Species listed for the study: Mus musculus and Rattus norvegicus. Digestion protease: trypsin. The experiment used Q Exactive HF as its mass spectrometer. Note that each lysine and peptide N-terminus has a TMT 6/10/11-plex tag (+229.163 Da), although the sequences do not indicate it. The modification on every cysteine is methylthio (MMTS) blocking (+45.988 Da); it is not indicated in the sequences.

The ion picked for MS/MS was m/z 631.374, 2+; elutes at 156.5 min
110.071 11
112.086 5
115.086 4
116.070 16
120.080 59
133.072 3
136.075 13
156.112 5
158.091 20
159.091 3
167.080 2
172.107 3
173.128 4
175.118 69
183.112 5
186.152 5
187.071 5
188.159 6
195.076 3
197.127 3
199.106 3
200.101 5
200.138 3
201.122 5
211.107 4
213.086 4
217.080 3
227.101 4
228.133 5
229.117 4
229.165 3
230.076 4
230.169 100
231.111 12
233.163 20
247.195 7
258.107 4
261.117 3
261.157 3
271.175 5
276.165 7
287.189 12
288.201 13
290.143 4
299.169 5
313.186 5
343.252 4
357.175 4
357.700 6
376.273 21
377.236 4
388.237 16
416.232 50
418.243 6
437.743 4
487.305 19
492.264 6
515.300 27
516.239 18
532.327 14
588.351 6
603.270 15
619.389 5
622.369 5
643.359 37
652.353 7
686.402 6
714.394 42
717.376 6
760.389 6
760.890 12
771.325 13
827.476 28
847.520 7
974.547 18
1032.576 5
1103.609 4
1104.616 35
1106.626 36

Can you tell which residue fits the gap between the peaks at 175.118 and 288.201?
It works out to 113.083, which fits leucine or isoleucine (L/I) (residue mass 113.084).

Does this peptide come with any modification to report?
Nope.

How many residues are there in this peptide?
9 residues.

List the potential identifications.
- GEVQALFLR (99%)

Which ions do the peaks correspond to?
175.12 is y1, 288.20 is y2, 619.39 is y5, 287.19 is b1, 416.23 is b2, 515.30 is b3, 643.36 is b4, 714.39 is b5, 827.48 is b6, 974.55 is b7, 158.09 is y1-NH3, 271.18 is y2-NH3, 418.24 is y3-NH3, 388.24 is a2, 487.31 is a3, 686.40 is a5, 622.37 is precursor-H2O^2+, 172.11 is internal QA-CO, 200.10 is internal QA, 200.14 is internal VQ-CO, 201.12 is internal EV-CO, 211.11 is internal EV-H2O, 228.13 is internal VQ, 229.12 is internal EV, 233.16 is internal LF-CO, 261.16 is internal LF, 299.17 is internal VQA, 313.19 is internal QAL, 357.18 is internal EVQ, 112.09 is imm(R-NH3), 120.08 is imm(F), 230.17 is intact tag

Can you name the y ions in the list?
y1, y2 and y5.

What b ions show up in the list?
b1, b2, b3, b4, b5, b6 and b7.

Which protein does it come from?
4'-phosphopantetheine phosphatase (Pank4, Q80YV4, Mus musculus), residues 346 to 354; it is shared, with other genes numbering 1.

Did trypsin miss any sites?
Missed cleavages: none.